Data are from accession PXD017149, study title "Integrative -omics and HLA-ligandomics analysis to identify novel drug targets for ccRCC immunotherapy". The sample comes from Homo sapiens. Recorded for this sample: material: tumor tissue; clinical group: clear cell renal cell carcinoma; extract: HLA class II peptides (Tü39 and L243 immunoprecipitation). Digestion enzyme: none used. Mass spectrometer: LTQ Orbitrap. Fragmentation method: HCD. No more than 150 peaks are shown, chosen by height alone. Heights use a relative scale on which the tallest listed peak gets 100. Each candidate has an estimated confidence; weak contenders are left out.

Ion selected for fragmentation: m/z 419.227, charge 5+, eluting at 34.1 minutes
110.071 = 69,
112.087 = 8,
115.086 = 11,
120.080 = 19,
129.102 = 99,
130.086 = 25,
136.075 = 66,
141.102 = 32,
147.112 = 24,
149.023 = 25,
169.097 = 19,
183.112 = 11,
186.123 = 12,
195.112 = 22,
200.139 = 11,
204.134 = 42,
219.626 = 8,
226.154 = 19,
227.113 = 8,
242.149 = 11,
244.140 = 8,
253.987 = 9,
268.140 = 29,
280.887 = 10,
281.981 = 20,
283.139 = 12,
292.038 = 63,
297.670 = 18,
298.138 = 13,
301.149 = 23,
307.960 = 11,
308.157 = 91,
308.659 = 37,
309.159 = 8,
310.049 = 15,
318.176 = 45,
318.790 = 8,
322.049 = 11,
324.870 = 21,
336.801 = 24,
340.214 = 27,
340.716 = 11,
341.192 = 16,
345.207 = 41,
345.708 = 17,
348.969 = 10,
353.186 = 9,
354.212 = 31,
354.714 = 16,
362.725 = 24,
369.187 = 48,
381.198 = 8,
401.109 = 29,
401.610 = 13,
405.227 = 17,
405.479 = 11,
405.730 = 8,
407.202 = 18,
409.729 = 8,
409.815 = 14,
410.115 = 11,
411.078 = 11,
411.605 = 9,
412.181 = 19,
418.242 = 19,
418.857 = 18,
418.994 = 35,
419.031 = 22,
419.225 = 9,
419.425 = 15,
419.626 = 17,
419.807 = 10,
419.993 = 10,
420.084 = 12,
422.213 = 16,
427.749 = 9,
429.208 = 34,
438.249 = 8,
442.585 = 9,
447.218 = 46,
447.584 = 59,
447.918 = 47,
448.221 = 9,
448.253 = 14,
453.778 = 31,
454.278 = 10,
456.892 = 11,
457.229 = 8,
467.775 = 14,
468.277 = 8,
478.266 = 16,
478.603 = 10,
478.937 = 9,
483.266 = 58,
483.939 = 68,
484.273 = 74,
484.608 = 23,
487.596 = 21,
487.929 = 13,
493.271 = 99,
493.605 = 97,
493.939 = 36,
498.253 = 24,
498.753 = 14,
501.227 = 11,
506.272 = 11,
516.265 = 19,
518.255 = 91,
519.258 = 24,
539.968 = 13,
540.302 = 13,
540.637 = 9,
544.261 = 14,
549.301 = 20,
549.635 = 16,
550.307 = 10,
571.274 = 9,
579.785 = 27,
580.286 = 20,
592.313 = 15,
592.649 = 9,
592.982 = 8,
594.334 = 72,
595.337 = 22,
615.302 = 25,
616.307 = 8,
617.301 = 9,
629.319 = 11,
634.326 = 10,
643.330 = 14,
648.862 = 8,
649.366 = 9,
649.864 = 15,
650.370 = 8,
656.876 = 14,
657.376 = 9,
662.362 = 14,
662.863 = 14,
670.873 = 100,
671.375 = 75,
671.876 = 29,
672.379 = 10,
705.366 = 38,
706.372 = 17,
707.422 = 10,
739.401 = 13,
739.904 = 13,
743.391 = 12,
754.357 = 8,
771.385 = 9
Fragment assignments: 147.11 (y1 +K); 204.13 (y2 +G); 318.18 (y3 +N); 447.22 (y4 +E); 518.26 (y5 +A); 615.30 (y6 +P); 308.16 (y6++); 498.25 (y9++ +SRH); 579.79 (y10++ +Y); 629.32 (y11++ +V); 268.14 (b2 +(pyro)-QR); 369.19 (b3 +T); 594.33 (b5 +PK); 297.67 (b5++); 707.42 (b6 +I); 354.21 (b6++); 467.78 (b8++ +QV); 549.30 (b9++ +Y); 670.87 (b11++ +SR); 447.58 (b11+++); 739.40 (b12++ +H); 493.27 (b12+++); 592.31 (b15+++ +PAE); 129.10 (y1-H2O); 130.09 (y1-NH3); 186.12 (y2-H2O); 301.15 (y3-NH3); 429.21 (y4-H2O); 501.23 (y5-NH3); 571.27 (y10-NH3++); 345.21 (b6-H2O++); 409.73 (b7-NH3++); 662.36 (b11-NH3++); 341.19 (a3); 419.23 (p^5); 141.10 (int(PA-CO)); 169.10 (int(PA)); 226.15 (int(PK)); 242.15 (int(IQ)); 244.14 (int(SR)); 298.14 (int(PAE)); 381.20 (int(SRH)); 407.20 (int(YSR)); 412.18 (int(PAEN)); 506.27 (int(VYSR)); 544.26 (int(YSRH)); 110.07 (immonium H); 112.09 (immonium R-NH3); 136.08 (immonium Y); 308.66 (y6++ iso1); 309.16 (y6++ iso2); 345.71 (b6-H2O++ iso1); 354.71 (b6++ iso1); 419.43 (p^5 iso1); 419.63 (p^5 iso2); 447.92 (b11+++ iso1); 448.22 (y4 iso1); 448.25 (b11+++ iso2); 468.28 (b8++ iso1); 493.61 (b12+++ iso1); 493.94 (b12+++ iso2); 498.75 (y9++ iso1); 519.26 (y5 iso1); 580.29 (y10++ iso1); 592.65 (b15+++ iso1); 592.98 (b15+++ iso2); 595.34 (b5 iso1); 616.31 (y6 iso1); 662.86 (b11-NH3++ iso1); 671.38 (b11++ iso1); 671.88 (b11++ iso2); 672.38 (b11++ iso3); 739.90 (b12++ iso1)
Suggested sequence: (pyro)-QRTPKIQVYSRHPAENGK (almost certain, 99%)
Modifications: cyclisation to pyroglutamate on the N-terminus
Calculated monoisotopic mass: 2091.0974 Da
Bond coverage: 14 of 17
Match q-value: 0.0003
From protein: Beta-2-microglobulin (B2M, P61769)
Location: 22-39
Protein's organism: Homo sapiens
Observed mass: 2091.099 Da